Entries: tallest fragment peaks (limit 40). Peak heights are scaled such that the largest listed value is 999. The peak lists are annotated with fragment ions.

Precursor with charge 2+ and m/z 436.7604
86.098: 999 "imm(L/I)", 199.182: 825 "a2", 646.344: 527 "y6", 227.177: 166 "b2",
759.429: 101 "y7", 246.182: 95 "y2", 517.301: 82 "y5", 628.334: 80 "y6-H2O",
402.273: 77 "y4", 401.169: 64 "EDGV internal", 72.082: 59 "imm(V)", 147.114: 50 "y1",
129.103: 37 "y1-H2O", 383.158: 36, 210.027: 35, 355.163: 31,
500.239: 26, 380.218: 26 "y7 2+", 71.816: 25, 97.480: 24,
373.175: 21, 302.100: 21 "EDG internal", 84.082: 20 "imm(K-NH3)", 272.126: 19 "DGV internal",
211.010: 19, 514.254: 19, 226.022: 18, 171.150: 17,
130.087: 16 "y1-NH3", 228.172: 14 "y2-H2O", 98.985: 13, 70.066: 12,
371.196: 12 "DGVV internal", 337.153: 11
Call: LIEDGVVK (99%)
Molecular formula: C39H69N9O13 | Explained intensity: 91% | Cleavages seen: 6 of 7 | Measured neutral mass: 871.506 Da | Termini: one end was not made by the enzyme

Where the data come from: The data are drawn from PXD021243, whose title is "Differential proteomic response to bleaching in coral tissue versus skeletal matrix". The sample: organism: Montipora capitata; material: skeletal matrix; treatment: non-bleached. The protease used was trypsin. Run on Q Exactive, fragmented with HCD.